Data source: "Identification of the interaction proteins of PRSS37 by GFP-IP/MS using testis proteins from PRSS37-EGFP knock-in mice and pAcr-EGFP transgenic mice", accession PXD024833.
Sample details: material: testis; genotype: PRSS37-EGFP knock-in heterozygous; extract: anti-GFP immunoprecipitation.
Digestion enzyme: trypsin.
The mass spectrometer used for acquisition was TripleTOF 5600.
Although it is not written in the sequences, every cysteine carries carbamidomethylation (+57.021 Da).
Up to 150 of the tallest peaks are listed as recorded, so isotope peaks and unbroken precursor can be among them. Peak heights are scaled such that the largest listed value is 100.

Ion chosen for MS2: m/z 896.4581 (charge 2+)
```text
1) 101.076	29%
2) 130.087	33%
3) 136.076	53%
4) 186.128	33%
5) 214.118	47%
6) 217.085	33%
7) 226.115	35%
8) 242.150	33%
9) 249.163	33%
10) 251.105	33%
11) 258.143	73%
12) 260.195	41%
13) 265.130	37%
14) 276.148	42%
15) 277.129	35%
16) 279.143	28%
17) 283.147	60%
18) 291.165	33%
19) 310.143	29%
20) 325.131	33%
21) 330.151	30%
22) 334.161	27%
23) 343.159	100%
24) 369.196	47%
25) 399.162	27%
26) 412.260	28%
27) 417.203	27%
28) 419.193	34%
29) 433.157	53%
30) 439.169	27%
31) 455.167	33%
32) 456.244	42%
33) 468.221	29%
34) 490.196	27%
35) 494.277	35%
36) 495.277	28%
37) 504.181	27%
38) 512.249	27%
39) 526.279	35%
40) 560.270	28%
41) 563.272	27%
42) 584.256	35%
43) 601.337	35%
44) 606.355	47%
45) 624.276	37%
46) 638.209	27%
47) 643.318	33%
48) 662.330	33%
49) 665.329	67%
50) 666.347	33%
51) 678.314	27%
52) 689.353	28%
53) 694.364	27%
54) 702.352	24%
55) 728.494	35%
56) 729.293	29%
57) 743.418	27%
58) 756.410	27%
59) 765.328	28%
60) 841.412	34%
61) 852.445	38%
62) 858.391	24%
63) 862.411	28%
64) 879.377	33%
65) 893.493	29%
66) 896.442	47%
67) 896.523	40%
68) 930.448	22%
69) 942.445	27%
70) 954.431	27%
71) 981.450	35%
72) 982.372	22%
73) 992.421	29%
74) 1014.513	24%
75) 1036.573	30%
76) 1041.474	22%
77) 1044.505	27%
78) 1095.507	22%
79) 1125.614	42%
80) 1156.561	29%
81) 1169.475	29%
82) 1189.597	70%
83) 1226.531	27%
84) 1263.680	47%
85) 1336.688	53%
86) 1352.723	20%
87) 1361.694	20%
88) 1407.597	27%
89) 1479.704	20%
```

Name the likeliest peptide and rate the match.
NVELFAEM[+15.9949]VHFQALK
Conf.: 0.99

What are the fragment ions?
260.195: y2, 606.355: y5, 743.418: y6, 1189.597: y10, 214.118: b2, 343.159: b3, 456.244: b4, 130.087: y1-NH3

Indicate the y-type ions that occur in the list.
y2, y5, y6 and y10.

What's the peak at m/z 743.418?
At m/z 743.418 the ion is y6, which denotes the last 6 residues (HFQALK), charge 1+.